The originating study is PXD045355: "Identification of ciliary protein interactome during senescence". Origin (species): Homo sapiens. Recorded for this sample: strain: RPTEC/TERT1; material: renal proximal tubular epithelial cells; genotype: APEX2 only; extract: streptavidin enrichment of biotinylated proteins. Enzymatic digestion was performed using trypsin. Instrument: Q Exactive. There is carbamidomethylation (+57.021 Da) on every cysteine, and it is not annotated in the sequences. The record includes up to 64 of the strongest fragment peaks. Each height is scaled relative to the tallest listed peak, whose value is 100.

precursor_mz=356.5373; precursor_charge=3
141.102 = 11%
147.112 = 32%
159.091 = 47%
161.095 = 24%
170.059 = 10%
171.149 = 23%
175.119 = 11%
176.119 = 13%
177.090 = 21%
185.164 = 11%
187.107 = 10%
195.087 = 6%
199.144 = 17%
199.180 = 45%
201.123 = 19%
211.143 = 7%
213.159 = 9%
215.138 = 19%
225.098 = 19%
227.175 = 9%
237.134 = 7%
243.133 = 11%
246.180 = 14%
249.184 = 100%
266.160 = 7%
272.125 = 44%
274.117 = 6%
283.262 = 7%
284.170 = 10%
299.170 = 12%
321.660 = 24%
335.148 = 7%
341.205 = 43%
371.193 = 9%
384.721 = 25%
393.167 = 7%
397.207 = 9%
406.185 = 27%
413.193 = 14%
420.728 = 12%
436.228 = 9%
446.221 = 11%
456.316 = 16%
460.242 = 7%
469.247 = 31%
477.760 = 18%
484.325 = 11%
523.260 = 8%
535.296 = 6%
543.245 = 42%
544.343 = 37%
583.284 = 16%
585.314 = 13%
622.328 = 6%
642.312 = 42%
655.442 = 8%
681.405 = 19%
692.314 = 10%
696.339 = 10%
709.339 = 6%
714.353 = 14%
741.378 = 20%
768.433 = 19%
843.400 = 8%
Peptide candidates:
  IWSHGLQVK	confident
Molecular formula: C50H78N14O12
Calculated monoisotopic mass: 1066.5924 Da
Precursor mass error: -2.1 ppm
Bond coverage: 6 of 8
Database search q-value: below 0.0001
Observed mass: 1066.590 Da
Order not fixed by the main ion series: G5-Q7
Identified fragments:
147.112,y1
159.091,W immonium
246.180,y2
299.170,int GLQ
341.205,y6++
384.721,y7++
436.228,int HGLQ
469.247,y8-NH3++
477.760,y8++
544.343,y5
681.405,y6
768.433,y7